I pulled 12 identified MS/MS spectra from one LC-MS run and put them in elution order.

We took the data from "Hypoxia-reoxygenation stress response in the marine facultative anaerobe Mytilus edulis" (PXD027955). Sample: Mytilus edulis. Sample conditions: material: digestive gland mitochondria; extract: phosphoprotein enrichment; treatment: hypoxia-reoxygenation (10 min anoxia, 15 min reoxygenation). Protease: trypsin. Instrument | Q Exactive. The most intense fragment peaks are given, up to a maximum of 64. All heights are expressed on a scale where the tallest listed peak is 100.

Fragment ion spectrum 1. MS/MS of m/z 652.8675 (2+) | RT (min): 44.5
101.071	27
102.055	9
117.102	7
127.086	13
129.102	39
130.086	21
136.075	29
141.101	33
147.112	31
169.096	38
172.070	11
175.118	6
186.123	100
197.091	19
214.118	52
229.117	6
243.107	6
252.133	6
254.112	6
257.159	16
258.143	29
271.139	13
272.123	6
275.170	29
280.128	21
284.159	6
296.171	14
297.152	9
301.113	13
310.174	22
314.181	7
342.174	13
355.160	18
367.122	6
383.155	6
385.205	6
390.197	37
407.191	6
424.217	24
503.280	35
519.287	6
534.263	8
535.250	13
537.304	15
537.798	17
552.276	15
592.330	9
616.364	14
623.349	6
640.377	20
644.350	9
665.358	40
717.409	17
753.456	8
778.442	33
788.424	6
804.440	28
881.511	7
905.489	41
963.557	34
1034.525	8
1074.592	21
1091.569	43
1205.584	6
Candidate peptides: {"NVQK[Carbamidomethyl]ILQNYK": "90%"}
Marked peaks:
147.112	y1
310.174	y2
424.217	y3
552.276	y4
665.358	y5
778.442	y6
963.557	y7
214.118	b2
342.174	b3
640.377	b5
753.456	b6
881.511	b7
129.102	y1-H2O
130.086	y1-NH3
407.191	y3-NH3
534.263	y4-H2O
535.250	y4-NH3
1074.592	y8-NH3
537.798	y8-NH3^2
197.091	b2-NH3
623.349	b5-NH3
186.123	a2
314.181	a3
644.350	precursor-NH3^2
243.107	internal-QN
101.071	imm(Q)
136.075	imm(Y)

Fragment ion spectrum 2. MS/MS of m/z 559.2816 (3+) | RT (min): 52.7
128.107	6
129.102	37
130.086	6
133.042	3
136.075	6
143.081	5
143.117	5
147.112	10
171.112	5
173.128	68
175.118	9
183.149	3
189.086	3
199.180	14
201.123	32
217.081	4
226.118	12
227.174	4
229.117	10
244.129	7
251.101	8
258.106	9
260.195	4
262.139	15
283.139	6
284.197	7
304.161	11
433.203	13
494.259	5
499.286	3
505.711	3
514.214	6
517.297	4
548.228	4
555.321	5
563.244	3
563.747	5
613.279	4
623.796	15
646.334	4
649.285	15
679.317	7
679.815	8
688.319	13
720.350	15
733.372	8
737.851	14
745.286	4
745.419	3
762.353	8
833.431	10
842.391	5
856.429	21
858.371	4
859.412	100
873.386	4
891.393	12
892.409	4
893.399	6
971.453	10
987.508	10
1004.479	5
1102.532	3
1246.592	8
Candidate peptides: {"SIVESGDKPLTDEER at M+1": "99%"}
Marked peaks:
175.118	y1
304.161	y2
433.203	y3
548.228	y4
762.353	y6
859.412	y7
987.508	y8
494.259	y8^2
1102.532	y9
1246.592	y11
623.796	y11^2
737.851	y13^2
201.123	b2
688.319	b7
842.391	y7-NH3
679.317	y12-H2O^2
173.128	a2
189.086	internal-ES-CO
217.081	internal-ES
229.117	internal-VE
244.129	internal-DK
679.815	y12-H2O^2 iso1

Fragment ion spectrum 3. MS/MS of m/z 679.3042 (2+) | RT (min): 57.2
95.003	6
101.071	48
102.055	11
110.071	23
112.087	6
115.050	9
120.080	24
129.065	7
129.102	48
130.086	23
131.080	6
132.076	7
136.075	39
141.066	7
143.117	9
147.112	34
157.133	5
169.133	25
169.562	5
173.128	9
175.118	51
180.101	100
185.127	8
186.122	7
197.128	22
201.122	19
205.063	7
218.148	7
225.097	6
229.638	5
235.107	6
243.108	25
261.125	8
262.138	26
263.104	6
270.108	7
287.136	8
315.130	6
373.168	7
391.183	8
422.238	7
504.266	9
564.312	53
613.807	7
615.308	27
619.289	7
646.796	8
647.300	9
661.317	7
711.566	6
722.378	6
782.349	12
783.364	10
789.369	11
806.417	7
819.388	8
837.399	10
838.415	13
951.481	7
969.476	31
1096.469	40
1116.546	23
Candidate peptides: {"LM[Oxidation]GEQYDLEDK at M+1": "99%"}
Marked peaks:
147.112	y1
262.138	y2
391.183	y3
504.266	y4
619.289	y5
782.349	y6
1096.469	y9
261.125	b2
129.102	y1-H2O
130.086	y1-NH3
373.168	y3-H2O
197.128	b2-CH4SO
646.796	precursor-CH4SO^2
315.130	internal-GEQ
101.071	imm(Q)
102.055	imm(E)
136.075	imm(Y)
647.300	precursor-CH4SO^2 iso1

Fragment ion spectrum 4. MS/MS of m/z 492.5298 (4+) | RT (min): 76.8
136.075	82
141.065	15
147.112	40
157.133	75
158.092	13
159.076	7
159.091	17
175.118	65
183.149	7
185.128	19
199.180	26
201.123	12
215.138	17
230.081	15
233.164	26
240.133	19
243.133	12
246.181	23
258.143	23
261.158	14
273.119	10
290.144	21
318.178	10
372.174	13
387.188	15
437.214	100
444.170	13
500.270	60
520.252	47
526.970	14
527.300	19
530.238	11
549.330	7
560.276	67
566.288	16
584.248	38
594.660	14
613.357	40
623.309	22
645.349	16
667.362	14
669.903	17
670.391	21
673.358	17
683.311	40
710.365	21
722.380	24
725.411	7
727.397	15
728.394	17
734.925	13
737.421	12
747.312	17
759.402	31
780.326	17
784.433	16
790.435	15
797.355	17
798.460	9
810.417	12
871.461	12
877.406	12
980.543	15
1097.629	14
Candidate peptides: {"AIADQEIKDGERLPLAVK at M+1": "85%"}
Marked peaks:
147.112	y1
246.181	y2
1097.629	y10
613.357	y11^2
669.903	y12^2
798.460	y14^2
594.660	y16^3
185.128	b2
725.411	y13-H2O^2
157.133	a2

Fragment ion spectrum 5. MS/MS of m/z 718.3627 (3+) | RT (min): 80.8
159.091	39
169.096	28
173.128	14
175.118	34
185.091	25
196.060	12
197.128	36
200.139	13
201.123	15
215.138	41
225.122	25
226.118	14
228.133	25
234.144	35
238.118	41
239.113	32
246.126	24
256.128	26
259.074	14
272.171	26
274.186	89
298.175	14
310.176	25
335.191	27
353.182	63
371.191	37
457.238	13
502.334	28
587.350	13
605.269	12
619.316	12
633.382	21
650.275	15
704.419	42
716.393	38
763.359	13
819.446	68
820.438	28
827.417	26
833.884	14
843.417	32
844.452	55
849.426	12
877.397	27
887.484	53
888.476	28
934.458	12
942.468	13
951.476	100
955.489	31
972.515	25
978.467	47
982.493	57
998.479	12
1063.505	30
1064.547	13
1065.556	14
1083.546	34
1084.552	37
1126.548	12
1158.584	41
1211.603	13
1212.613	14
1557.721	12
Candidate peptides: {"APSIVQSEEGATYDAMLNKK at M+1": "99%"}
Marked peaks:
502.334	y4
633.382	y5
704.419	y6
819.446	y7
982.493	y8
1083.546	y9
1211.603	y11
169.096	b2
256.128	b3
998.479	b10
833.884	y15-H2O^2
238.118	b3-H2O
228.133	a3
298.175	internal-PSI
1084.552	y9 iso1
1212.613	y11 iso1

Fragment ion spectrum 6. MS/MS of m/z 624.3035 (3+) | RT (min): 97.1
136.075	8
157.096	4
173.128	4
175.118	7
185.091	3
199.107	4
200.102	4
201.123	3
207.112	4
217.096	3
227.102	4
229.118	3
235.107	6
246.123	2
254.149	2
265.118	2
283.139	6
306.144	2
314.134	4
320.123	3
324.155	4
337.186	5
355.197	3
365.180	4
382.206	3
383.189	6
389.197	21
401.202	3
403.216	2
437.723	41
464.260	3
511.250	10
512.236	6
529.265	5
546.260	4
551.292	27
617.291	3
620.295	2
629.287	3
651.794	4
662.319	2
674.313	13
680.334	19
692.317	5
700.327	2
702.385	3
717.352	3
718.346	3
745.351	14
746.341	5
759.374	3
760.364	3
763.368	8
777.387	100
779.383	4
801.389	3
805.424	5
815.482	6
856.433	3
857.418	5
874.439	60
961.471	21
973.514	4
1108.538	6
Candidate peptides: {"QATVEYAFSPPESFAAR": "99%"}
Marked peaks:
175.118	y1
464.260	y4
551.292	y5
680.334	y6
777.387	y7
389.197	y7^2
874.439	y8
437.723	y8^2
961.471	y9
1108.538	y10
200.102	b2
529.265	b5
692.317	b6
662.319	y6-H2O
759.374	y7-H2O
760.364	y7-NH3
856.433	y8-H2O
857.418	y8-NH3
546.260	y10-NH3^2
283.139	b3-H2O
382.206	b4-H2O
383.189	b4-NH3
511.250	b5-H2O
512.236	b5-NH3
674.313	b6-H2O
745.351	b7-H2O
746.341	b7-NH3
157.096	internal-SP-CO
173.128	internal-TV-CO
185.091	internal-SP
199.107	internal-PE-CO
201.123	internal-TV
207.112	internal-YA-CO
227.102	internal-PE
229.118	internal-VE
235.107	internal-YA
306.144	internal-AFS
314.134	internal-PES
324.155	internal-PPE
401.202	internal-ATVE
629.287	internal-PPESFA
136.075	imm(Y)

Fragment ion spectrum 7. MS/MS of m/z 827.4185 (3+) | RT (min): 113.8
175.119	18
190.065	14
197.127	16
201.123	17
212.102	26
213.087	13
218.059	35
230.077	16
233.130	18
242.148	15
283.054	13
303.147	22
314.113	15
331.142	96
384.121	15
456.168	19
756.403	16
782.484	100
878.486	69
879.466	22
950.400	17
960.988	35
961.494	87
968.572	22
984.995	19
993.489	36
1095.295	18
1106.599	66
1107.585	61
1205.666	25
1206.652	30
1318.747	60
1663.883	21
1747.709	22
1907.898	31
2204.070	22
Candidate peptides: {"C[Carbamidomethyl]GILDPNEDFLVIDGKEFNKR at M+1": "90%"}
Marked peaks:
175.119	y1
878.486	y7
1106.599	y9
1205.666	y10
1318.747	y11
960.988	y16^2
218.059	b2
331.142	b3
190.065	a2
303.147	a3
961.494	y16^2 iso1

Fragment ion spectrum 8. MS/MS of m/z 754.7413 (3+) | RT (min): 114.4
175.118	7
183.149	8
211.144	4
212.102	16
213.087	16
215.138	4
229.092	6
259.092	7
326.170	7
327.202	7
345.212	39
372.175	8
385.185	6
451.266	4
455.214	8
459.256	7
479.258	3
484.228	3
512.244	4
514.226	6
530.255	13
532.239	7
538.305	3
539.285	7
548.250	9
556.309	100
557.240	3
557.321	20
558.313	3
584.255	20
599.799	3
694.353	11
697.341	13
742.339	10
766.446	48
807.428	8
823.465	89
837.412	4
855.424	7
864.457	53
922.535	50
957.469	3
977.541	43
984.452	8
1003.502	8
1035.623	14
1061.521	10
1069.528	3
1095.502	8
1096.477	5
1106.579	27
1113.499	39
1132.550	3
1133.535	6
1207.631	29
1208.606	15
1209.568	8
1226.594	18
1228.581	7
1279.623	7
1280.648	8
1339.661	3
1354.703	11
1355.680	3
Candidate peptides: {"GDKQTPDIEEIIVGPLPNPTK at M+1": "99%"}
Marked peaks:
345.212	y3
459.256	y4
556.309	y5
766.446	y7
823.465	y8
922.535	y9
1035.623	y10
530.255	b5
742.339	b7
855.424	b8
984.452	b9
1113.499	b10
1226.594	b11
1339.661	b12
327.202	y3-H2O
538.305	y5-H2O
539.285	y5-NH3
512.244	b5-H2O
837.412	b8-H2O
484.228	b9-NH3^2
1095.502	b10-H2O
1096.477	b10-NH3
548.250	b10-H2O^2
1209.568	b11-NH3
183.149	internal-PL-CO
211.144	internal-PL
212.102	internal-PN
213.087	internal-PD
259.092	internal-EE
326.170	internal-PDI
372.175	internal-IEE
455.214	internal-PDIE
584.255	internal-PDIEE
697.341	internal-PDIEEI

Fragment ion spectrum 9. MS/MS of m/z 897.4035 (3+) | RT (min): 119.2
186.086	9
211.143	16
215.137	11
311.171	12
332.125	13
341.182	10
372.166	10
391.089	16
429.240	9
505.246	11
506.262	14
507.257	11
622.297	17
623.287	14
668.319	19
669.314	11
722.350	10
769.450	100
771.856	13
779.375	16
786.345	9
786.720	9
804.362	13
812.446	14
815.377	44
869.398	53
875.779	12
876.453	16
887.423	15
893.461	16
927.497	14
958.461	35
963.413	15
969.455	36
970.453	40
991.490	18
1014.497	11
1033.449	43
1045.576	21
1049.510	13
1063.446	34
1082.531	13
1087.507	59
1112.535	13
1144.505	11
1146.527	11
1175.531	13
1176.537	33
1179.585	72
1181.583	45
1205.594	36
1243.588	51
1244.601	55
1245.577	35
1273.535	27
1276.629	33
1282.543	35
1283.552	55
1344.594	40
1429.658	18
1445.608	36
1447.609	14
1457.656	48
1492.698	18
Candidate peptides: {"AIQSHGGAGLC[Carbamidomethyl]DDYPLAM[Oxidation]FYSWGR at M+2": "90%"}
Marked peaks:
505.246	y4
668.319	y5
815.377	y6
1033.449	y8
1146.527	y9
1243.588	y10
622.297	y10^2
722.350	b8
779.375	b9
1282.543	b13
1445.608	b14
969.455	y8-CH4SO
1082.531	y9-CH4SO
1179.585	y10-CH4SO
1344.594	precursor^2
970.453	y8-CH4SO iso1
1244.601	y10 iso1
1283.552	b13 iso1

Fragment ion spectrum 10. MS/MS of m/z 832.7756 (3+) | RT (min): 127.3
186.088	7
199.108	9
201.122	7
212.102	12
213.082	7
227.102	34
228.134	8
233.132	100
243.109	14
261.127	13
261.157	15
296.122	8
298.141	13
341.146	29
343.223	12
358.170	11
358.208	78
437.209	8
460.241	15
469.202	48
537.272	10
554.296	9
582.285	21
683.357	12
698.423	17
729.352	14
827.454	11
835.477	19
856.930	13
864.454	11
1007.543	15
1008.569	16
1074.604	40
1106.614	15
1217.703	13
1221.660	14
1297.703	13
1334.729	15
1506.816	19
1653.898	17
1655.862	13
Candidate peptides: {"M[Oxidation]LPENQLFATLDVTAHGGLLPNK at M+1": "85%"}
Marked peaks:
261.157	y2
358.208	y3
698.423	y7
835.477	y8
1106.614	y11
1221.660	y12
1334.729	y13
1506.816	y15
1653.898	y16
827.454	y16^2
261.127	b2
233.132	a2
199.108	internal-PE-CO
201.122	internal-VT
212.102	internal-PN
227.102	internal-PE
228.134	internal-GGL
243.109	internal-NQ
341.146	internal-PEN
469.202	internal-PENQ
582.285	internal-PENQL
729.352	internal-PENQLF

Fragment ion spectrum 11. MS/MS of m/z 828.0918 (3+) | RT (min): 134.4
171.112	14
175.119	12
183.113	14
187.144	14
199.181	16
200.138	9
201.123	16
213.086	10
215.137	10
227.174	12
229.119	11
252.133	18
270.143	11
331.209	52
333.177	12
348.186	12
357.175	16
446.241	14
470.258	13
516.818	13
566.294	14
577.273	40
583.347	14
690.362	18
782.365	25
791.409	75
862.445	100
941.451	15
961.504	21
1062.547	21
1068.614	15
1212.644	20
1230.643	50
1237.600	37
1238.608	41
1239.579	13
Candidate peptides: {"LLENIYSTETSPATVATIMDVGR at M+1": "99%"}
Marked peaks:
175.119	y1
331.209	y3
446.241	y4
577.273	y5
690.362	y6
791.409	y7
862.445	y8
961.504	y9
1062.547	y10
1230.643	y12
227.174	b2
470.258	b4
583.347	b5
1212.644	y12-H2O
941.451	y18-NH3^2
199.181	a2
171.112	internal-VA
183.113	internal-TV-H2O
187.144	internal-TI-CO
201.123	internal-TV
215.137	internal-TI
252.133	internal-PAT-H2O
270.143	internal-PAT
357.175	internal-LEN

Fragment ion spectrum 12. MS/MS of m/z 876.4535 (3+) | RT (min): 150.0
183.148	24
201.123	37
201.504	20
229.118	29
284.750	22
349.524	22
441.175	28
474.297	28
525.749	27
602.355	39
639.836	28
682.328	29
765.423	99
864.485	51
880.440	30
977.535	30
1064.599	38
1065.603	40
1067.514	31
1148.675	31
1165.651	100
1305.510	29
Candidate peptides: {"AGSGANFEIQSTQAVTSLVYQVLSR at M+1": "85%"}
Marked peaks:
474.297	y4
602.355	y5
765.423	y6
864.485	y7
1064.599	y9
1165.651	y10
201.123	internal-VT
1065.603	y9 iso1